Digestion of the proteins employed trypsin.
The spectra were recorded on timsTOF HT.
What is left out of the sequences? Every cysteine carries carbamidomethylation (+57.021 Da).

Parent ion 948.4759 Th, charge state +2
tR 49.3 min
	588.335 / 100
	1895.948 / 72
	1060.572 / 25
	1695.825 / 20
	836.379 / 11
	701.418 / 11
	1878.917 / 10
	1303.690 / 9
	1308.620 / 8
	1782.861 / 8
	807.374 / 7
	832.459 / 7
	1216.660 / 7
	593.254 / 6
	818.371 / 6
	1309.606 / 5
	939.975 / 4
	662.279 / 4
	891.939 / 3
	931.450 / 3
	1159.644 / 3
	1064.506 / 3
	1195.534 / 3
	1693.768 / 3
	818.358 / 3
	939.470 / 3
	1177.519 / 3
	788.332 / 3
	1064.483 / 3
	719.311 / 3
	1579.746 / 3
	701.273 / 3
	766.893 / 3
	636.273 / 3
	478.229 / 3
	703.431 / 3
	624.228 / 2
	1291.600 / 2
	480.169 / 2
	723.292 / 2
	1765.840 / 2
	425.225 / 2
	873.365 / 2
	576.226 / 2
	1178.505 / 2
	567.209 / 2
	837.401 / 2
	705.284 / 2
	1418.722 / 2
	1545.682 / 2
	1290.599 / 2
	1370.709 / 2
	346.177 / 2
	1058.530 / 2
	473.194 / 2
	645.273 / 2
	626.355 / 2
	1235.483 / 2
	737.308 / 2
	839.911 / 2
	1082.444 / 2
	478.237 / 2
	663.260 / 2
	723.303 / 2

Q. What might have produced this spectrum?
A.
* ISYNN(+0.98)SGVLDMIPGSTVK (0.98)

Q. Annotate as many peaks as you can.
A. y6 = 588.335, y7 = 701.418, y8 = 832.459, y10 = 1060.572, y11 = 1159.644, y12 = 1216.660, y13 = 1303.690, y14 = 1418.722, y15²⁺ = 766.893, y16 = 1695.825, y17 = 1782.861, y17²⁺ = 891.939, b4 = 478.229, b5 = 593.254, b7 = 737.308, b8 = 836.379, b10 = 1064.483, b11 = 1195.534, b12 = 1308.620, y16-NH3²⁺ = 839.911, y17-NH3 = 1765.840, b3-H2O = 346.177, b5-NH3 = 576.226, b6-H2O = 662.279, b6-NH3 = 663.260, b7-H2O = 719.311, b8-H2O = 818.371, b9-H2O = 931.450, b11-H2O = 1177.519, b11-NH3 = 1178.505, b12-H2O = 1290.599, b12-NH3 = 1291.600, parent-H2O²⁺ = 939.470, parent-NH3²⁺ = 939.975, parent = 1895.948, internal SYNN(+0.98) = 480.169

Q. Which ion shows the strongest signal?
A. Peak at m/z 588.335, assigned y6: the last 6 residues (PGSTVK), charge 1+.

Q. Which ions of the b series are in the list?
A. b4, b5, b7, b8, b10, b11 and b12.

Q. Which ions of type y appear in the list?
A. y6, y7, y8, y10, y11, y12, y13, y14, y15, y16 and y17.

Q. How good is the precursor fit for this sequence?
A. Theoretical m/z 948.4746; mass error +1.4 ppm.